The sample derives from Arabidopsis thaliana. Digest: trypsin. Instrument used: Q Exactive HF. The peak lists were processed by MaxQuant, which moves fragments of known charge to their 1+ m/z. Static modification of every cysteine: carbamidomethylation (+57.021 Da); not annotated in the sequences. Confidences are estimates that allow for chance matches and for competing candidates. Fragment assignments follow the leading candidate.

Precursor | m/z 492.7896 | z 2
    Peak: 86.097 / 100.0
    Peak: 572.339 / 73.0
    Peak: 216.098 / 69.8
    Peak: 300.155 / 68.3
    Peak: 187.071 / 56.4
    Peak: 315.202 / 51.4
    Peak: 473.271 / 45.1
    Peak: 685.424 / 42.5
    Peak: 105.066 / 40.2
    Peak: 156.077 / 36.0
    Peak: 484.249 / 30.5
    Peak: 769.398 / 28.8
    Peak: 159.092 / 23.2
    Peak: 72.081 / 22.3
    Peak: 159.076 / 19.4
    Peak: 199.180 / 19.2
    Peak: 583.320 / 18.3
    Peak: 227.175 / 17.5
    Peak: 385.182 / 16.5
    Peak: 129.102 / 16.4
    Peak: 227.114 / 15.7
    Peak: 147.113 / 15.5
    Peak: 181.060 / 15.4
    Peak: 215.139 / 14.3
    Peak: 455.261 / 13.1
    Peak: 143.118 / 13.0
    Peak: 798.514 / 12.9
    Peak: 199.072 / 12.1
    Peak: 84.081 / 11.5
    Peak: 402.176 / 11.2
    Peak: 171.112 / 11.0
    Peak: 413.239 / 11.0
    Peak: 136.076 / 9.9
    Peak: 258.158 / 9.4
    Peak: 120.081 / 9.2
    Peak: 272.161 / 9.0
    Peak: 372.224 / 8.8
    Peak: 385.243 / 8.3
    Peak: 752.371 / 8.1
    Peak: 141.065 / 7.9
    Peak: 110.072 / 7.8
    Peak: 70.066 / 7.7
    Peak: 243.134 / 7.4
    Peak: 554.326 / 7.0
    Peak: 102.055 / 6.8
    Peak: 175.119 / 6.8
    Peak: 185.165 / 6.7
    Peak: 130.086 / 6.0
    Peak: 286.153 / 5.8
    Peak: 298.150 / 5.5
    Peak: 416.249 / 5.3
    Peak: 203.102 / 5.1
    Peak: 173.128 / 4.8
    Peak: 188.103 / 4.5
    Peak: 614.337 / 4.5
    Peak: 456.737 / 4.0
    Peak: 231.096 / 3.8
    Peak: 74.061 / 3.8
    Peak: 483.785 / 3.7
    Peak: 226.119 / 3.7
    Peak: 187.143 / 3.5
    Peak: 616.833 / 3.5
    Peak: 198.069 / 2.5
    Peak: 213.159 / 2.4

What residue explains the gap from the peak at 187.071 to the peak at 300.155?
They sit 113.084 apart, and that matches leucine or isoleucine (L/I) (residue mass 113.084).

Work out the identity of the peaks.
147.11: y1 +K
315.20: y3 +PA
416.25: y4 +T
473.27: y5 +G
572.34: y6 +V
685.42: y7 +L
798.51: y8 +L
187.07: b2 +GE
300.16: b3 +L
413.24: b4 +L
129.10: y1-H2O
130.09: y1-NH3
455.26: y5-H2O
554.33: y6-H2O
159.08: a2
272.16: a3
385.24: a4
483.79: prec-H2O 2+
185.17: int(LV-CO)
199.18: int(LL-CO)
213.16: int(LV)
215.14: int(EL-CO)
227.18: int(LL)
243.13: int(EL)
70.07: imm. P
72.08: imm. V
74.06: imm. T
84.08: imm. K-NH3
86.10: imm. L/I
102.06: imm. E

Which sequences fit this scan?
1. GELLVGTPAK | confident